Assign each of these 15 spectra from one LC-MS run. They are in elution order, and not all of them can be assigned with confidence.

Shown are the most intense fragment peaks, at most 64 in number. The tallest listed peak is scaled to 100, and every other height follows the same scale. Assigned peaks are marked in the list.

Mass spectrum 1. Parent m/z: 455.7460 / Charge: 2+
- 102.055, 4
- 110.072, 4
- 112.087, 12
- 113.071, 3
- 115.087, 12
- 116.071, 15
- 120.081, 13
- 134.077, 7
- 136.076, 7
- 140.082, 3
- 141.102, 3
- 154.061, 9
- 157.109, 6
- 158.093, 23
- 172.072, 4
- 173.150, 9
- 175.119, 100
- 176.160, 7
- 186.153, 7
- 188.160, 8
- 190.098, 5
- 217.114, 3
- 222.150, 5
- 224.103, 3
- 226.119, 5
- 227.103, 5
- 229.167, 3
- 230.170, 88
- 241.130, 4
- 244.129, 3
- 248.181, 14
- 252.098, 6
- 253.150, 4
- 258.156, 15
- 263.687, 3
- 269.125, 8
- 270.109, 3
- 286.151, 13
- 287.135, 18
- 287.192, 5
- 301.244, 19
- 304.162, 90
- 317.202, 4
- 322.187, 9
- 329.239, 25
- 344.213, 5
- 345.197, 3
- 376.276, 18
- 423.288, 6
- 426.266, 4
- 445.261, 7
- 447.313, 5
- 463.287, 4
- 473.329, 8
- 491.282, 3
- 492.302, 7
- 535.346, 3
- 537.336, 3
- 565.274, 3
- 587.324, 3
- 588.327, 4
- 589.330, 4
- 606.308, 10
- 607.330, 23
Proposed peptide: no reliable match

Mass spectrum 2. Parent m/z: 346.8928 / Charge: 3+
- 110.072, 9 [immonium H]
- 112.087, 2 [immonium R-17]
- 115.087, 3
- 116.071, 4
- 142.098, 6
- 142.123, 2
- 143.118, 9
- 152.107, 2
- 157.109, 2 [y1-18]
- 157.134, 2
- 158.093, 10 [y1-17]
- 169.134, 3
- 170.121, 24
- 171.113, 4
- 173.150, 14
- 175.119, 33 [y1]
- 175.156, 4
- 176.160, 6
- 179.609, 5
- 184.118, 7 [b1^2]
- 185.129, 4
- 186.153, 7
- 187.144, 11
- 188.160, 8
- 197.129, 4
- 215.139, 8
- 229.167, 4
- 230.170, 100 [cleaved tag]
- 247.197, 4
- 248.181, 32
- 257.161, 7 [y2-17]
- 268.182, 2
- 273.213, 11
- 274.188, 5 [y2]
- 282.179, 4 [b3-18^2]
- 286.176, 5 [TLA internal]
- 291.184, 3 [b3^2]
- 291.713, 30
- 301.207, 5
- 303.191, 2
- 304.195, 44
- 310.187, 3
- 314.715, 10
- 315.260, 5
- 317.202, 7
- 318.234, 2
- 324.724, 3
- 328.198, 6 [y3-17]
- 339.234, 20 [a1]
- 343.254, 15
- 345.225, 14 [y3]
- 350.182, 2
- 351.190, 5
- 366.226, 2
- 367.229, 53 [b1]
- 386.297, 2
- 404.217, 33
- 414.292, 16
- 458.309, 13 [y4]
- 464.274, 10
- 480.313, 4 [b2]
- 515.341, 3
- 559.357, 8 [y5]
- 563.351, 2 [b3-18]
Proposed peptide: [TMT6plex]-HITLAVR
Match confidence: 90%

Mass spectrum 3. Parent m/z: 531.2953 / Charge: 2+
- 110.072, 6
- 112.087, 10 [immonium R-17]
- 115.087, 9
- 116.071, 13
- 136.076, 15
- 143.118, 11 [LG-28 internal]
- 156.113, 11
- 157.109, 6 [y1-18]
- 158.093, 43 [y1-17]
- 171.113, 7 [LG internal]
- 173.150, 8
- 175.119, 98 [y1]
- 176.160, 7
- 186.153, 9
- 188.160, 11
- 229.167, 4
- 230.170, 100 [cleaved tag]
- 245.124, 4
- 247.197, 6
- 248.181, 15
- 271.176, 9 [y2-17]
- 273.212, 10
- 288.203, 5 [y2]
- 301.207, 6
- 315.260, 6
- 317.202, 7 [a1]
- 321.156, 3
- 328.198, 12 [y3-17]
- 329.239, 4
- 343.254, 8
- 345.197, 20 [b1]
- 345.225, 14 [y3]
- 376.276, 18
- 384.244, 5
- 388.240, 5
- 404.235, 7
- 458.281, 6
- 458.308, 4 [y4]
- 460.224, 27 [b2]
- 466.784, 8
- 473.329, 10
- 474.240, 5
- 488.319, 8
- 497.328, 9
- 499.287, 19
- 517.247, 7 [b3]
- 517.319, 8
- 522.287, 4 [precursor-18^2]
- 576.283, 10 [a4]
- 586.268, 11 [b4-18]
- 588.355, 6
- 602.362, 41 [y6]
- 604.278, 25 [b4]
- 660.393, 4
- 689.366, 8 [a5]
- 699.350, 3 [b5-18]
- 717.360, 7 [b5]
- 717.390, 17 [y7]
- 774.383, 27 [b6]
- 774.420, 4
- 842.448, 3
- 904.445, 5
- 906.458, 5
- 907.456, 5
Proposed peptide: [TMT6plex]-DDGSLGLR
Match confidence: 98%

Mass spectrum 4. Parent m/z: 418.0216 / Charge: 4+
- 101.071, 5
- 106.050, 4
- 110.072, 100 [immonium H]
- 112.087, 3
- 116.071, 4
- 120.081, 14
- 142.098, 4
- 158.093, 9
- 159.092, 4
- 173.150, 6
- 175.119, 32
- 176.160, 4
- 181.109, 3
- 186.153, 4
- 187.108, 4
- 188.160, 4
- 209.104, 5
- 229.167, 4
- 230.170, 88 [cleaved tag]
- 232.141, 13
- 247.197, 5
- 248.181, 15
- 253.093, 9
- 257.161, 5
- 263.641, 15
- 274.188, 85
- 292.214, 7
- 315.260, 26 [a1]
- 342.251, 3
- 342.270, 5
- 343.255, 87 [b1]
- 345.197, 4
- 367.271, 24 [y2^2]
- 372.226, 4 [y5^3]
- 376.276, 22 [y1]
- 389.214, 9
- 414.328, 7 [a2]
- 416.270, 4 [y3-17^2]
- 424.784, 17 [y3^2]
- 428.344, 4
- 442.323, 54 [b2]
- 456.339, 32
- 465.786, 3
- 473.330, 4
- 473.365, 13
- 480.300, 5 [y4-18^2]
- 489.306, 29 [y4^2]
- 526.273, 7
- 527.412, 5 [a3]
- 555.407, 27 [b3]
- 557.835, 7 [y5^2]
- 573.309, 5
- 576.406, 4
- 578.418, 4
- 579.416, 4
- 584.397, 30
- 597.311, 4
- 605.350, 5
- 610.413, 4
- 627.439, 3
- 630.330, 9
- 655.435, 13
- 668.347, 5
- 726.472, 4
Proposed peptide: [TMT6plex]-IVLHEDK[TMT6plex]K[TMT6plex]
Match confidence: 99%

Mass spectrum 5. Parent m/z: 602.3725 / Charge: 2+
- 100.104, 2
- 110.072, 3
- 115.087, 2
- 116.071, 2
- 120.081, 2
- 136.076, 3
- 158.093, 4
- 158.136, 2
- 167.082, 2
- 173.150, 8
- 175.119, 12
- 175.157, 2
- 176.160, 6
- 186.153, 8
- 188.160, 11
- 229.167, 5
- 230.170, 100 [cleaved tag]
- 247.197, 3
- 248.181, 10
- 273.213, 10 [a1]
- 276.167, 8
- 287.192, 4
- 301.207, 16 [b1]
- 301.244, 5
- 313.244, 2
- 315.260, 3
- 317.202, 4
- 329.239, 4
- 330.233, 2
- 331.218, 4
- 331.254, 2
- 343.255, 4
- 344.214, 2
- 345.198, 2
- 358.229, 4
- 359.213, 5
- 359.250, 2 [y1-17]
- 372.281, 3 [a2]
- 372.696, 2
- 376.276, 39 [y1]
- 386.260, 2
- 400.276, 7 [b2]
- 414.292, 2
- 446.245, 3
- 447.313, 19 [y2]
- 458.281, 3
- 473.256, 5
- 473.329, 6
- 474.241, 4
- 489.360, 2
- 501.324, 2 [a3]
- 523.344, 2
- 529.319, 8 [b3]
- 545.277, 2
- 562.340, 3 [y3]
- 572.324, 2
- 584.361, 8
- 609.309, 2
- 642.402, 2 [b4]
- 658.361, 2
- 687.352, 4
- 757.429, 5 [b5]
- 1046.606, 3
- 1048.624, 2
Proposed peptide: [TMT6plex]-AVEIDAK[TMT6plex]
Match confidence: 75%

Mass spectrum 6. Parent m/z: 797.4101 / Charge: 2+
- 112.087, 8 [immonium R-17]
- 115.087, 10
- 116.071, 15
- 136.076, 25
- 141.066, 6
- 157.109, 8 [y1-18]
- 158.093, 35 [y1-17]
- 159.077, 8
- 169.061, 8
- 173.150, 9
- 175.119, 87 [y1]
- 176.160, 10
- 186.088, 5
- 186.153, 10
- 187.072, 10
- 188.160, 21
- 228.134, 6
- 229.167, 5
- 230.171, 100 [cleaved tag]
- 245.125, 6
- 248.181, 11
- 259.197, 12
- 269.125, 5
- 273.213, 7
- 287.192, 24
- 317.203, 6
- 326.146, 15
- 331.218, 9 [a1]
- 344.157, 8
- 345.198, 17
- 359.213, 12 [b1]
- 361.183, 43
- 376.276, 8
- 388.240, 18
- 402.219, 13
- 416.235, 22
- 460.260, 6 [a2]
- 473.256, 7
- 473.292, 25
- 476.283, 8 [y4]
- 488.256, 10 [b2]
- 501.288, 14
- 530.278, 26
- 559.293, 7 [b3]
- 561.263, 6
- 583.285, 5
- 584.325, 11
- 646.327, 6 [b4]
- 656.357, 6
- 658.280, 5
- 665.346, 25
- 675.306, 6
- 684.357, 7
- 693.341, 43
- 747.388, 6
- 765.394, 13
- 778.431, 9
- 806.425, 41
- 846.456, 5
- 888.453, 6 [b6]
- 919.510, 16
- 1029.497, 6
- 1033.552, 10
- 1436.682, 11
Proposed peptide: [TMT6plex]-EEASLETESLTR
Match confidence: 70%

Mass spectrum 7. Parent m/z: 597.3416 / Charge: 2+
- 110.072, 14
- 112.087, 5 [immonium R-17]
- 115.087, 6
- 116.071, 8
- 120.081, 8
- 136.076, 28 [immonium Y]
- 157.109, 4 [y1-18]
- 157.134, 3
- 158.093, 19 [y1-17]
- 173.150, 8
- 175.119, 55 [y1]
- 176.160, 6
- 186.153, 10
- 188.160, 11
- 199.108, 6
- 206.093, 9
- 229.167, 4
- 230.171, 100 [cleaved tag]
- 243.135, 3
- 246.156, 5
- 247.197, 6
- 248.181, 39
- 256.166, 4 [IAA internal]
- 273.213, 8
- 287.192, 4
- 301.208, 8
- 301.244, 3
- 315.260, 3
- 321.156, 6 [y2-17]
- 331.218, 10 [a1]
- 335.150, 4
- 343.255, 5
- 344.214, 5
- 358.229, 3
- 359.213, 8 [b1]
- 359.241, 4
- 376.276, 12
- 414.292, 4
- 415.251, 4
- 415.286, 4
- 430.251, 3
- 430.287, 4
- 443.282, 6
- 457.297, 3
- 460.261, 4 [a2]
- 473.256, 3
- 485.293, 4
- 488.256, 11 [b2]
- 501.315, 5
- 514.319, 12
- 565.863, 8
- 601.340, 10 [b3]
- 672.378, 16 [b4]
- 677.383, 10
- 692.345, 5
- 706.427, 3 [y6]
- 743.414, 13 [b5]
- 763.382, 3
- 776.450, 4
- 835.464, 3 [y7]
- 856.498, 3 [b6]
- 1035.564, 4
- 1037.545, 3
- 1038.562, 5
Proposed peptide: [TMT6plex]-EEIAAIYR
Match confidence: 95%

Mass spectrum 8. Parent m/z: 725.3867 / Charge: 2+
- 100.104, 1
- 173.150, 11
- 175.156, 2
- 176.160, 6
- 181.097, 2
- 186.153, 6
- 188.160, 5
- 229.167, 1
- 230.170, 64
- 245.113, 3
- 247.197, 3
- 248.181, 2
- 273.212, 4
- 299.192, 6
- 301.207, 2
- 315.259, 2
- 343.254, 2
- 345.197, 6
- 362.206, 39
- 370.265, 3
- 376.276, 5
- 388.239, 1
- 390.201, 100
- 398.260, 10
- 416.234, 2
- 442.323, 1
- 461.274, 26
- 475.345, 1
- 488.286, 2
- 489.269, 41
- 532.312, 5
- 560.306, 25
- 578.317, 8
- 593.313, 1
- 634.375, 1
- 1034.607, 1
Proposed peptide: no peptide assigned

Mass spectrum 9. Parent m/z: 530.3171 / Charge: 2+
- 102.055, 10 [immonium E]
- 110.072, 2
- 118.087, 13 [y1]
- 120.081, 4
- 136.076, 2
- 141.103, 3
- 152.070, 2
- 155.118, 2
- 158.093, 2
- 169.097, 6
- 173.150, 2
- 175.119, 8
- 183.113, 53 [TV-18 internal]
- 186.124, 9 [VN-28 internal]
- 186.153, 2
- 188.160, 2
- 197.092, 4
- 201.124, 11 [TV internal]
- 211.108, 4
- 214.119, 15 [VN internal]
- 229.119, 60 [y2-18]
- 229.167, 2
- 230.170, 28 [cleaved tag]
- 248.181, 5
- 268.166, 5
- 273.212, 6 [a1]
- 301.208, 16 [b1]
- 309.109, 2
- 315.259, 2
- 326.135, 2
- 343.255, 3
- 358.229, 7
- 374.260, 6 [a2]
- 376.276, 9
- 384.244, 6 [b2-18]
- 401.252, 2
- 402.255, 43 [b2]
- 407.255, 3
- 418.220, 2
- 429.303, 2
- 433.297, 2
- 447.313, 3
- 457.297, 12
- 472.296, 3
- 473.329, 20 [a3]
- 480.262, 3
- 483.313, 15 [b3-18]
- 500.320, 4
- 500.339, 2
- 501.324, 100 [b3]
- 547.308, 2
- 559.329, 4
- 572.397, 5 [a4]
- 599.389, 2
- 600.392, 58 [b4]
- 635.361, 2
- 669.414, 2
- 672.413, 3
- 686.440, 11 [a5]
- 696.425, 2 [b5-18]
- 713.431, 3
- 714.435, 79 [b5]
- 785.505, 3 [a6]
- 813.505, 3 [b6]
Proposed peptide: [TMT6plex]-ATVVNVEV
Match confidence: 95%

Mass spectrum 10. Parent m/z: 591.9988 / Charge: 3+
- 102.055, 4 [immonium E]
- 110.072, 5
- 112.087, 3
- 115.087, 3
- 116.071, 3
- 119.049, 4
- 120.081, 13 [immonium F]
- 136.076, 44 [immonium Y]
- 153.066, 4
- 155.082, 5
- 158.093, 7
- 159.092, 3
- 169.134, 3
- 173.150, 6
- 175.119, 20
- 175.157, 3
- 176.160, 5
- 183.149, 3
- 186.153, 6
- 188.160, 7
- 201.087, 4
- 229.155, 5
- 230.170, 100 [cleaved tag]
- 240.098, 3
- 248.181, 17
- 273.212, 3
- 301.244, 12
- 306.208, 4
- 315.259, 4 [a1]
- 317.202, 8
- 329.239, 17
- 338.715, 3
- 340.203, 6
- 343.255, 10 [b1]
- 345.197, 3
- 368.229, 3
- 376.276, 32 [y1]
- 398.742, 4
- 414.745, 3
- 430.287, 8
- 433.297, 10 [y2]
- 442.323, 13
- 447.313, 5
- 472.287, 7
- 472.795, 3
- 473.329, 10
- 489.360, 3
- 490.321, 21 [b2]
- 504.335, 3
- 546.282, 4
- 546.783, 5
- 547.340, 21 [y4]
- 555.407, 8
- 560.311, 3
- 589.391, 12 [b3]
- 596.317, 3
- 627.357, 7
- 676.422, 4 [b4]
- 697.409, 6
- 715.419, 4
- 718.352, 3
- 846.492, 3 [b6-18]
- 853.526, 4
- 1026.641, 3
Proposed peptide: [TMT6plex]-LFVSSTAEYGGGK[TMT6plex]
Match confidence: 90%

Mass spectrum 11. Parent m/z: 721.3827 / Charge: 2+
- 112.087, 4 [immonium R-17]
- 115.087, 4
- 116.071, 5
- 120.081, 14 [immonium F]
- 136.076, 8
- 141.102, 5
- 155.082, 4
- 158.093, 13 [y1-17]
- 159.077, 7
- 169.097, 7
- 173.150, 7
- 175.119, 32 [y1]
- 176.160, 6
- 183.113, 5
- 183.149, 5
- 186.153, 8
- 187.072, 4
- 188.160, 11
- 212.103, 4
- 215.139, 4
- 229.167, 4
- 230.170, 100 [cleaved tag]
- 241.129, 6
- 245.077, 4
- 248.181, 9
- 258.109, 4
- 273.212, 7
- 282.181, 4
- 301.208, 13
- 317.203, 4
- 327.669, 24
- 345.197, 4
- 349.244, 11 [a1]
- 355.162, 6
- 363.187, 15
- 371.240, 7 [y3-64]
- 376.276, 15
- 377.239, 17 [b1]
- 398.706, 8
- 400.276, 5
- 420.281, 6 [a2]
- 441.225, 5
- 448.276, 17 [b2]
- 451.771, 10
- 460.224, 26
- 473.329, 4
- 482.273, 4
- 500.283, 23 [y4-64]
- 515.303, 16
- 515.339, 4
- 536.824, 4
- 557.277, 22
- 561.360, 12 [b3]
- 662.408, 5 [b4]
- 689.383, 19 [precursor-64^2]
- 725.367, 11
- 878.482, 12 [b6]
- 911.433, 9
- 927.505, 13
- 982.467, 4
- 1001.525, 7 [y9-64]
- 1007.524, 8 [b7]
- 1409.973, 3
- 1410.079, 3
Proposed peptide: [TMT6plex]-FALTTDELM[Oxidation]R
Match confidence: 90%

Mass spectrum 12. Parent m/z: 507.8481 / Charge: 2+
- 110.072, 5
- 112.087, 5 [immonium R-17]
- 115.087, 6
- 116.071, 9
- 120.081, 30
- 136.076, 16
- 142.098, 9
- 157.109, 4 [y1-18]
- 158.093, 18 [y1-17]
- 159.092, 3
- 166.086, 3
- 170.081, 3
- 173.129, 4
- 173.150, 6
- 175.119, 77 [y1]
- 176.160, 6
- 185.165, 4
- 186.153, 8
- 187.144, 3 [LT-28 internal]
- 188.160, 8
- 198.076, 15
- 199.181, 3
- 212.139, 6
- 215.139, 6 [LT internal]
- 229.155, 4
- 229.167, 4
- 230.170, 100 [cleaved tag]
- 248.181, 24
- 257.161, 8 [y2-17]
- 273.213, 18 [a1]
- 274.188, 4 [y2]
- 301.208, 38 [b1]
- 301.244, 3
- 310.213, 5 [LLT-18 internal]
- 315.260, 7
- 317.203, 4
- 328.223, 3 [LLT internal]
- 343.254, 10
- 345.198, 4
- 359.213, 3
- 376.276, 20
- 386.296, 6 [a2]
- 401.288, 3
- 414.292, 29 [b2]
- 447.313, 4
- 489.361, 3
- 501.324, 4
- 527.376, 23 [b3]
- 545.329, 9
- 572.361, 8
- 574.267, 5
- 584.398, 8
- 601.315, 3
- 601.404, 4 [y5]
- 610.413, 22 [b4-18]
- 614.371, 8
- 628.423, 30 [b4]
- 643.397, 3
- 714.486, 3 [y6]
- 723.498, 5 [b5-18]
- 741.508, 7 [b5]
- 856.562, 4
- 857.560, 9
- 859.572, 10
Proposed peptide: [TMT6plex]-ALLTLVR
Match confidence: 80%

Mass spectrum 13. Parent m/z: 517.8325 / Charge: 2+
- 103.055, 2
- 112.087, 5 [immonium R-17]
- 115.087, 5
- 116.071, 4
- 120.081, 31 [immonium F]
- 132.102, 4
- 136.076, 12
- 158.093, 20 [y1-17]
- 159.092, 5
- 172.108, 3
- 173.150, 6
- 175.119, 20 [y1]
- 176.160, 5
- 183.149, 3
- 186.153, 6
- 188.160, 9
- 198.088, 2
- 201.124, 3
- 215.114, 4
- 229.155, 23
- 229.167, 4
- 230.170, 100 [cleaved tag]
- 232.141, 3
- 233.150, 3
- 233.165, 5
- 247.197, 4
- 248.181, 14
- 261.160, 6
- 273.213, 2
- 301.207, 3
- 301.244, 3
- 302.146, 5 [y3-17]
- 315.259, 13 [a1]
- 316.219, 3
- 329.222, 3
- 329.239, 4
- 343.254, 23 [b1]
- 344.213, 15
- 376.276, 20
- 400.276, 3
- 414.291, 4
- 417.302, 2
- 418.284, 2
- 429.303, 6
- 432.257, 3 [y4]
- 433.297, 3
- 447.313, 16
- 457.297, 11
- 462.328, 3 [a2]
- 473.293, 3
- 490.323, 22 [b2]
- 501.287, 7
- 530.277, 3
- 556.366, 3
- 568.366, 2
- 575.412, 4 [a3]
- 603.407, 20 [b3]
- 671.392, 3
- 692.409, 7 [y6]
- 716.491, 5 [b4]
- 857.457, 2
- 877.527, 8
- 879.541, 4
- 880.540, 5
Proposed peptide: [TMT6plex]-LFLLGSR
Match confidence: 45%

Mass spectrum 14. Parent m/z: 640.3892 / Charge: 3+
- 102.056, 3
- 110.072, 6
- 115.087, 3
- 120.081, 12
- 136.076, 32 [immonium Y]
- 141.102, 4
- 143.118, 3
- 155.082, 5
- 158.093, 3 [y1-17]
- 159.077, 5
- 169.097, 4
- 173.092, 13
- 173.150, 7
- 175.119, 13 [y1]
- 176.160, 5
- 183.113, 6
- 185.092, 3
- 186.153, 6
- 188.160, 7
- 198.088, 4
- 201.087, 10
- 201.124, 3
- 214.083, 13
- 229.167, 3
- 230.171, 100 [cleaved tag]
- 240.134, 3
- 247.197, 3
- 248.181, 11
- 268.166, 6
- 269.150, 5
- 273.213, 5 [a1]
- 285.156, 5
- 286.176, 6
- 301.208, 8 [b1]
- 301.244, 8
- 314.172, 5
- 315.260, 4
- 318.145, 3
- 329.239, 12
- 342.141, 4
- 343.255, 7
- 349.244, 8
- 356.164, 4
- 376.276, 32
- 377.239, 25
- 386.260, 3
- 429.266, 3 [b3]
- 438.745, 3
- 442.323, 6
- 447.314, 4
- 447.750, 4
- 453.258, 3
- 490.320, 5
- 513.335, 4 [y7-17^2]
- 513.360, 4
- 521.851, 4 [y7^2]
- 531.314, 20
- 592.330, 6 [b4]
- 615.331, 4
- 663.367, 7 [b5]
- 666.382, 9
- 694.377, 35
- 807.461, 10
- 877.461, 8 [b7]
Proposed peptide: [TMT6plex]-AAGYAVDVLLANK[TMT6plex]R
Match confidence: 60%

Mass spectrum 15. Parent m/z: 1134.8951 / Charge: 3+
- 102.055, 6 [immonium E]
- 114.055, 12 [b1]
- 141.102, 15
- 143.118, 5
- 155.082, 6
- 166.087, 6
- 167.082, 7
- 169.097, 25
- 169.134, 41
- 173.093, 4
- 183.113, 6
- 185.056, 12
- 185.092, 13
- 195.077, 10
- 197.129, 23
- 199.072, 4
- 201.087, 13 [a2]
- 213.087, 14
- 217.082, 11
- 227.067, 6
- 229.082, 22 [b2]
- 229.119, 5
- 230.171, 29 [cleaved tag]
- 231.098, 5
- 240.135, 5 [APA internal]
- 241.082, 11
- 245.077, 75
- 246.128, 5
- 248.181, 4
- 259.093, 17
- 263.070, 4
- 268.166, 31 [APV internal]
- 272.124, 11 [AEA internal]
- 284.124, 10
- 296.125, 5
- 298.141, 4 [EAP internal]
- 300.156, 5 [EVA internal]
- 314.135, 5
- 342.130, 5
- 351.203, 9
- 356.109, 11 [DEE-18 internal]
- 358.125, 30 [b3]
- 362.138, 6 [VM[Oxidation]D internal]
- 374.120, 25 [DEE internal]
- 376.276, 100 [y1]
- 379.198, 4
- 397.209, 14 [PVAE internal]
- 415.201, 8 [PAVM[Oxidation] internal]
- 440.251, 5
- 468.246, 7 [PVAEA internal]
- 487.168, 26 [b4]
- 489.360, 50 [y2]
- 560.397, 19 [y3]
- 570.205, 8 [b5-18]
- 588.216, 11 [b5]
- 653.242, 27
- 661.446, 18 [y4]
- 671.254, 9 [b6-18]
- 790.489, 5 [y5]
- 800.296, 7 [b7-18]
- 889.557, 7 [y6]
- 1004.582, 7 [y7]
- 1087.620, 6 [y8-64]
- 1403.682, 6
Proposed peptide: [Acetyl]-ADEETTEVEVAETAPVAEAPAVM[Oxidation]DVETALK[TMT6plex]
Match confidence: 90%

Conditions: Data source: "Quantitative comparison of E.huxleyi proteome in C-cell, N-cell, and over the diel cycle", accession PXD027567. The origin of the sample is Emiliania huxleyi. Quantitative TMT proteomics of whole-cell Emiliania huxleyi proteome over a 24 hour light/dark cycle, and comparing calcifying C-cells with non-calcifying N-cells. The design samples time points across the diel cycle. Proteins were proteolysed with trypsin. Fragmentation by HCD; spectra measured on Q Exactive HF.